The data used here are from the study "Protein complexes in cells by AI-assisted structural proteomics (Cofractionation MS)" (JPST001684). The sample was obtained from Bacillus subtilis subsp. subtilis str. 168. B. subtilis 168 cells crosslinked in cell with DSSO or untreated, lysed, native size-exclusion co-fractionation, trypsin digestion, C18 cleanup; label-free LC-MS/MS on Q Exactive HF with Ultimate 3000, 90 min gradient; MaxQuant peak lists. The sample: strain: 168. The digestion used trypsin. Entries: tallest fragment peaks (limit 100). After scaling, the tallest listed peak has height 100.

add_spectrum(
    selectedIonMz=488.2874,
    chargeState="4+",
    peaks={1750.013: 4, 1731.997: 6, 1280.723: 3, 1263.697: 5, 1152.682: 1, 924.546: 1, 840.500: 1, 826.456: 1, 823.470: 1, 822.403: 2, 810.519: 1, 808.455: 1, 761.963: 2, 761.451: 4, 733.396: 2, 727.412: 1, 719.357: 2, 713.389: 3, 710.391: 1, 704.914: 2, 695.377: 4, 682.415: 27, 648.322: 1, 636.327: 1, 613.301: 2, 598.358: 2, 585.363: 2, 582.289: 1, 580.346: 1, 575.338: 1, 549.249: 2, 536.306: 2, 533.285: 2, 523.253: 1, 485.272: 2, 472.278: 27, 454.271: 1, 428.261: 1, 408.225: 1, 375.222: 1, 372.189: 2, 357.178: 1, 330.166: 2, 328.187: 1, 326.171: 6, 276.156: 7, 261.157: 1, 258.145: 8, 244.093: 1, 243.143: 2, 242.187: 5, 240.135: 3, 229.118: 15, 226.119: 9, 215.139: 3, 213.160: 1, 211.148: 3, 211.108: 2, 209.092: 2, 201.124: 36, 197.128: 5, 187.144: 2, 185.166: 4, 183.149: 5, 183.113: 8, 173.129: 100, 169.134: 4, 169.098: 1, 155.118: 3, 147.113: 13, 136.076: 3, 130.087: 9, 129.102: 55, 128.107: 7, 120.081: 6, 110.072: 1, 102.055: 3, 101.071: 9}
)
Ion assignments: immonium Q 101.071, immonium E 102.055, y1-H2O 129.102, y1-NH3 130.087, y1 147.113, internal PV-CO 169.134, a2 173.129, b2-H2O 183.113, internal VL-CO 185.166, internal PV 197.128, b2 201.124, internal VE-H2O 211.108, internal VL 213.160, internal VE 229.118, internal LK 242.187, internal NK 243.143, internal QD 244.093, y2-H2O 258.145, y2 276.156, internal PVE 326.171, internal VEV 328.187, b3 330.166, internal QDL 357.178, internal KQD 372.189, y3 375.222, y4-H2O 454.271, y4 472.278, internal LKQD 485.272, internal PLPVE 536.306, y5 585.363, y6 682.415, y12²⁺ 704.914, y13²⁺ 761.451, y8 924.546, y11-NH3 1263.697, y11 1280.723, y15-H2O 1731.997, y15 1750.013
Proposed peptide: TVEVLKQDLNKPLPVEK
Match confidence: 99%
Other candidates: none in contention
Modifications: none; Monoisotopic mass: 1949.1197 Da; Precursor mass error: +0.4 ppm; Bonds covered: 12 of 16; Source protein: ATP synthase subunit alpha (atpA, P37808); Position in protein: 416-432; Neutral mass: 1949.120 Da; Order not fixed by the main ion series: T1-V2, Q7-L9, N10-K11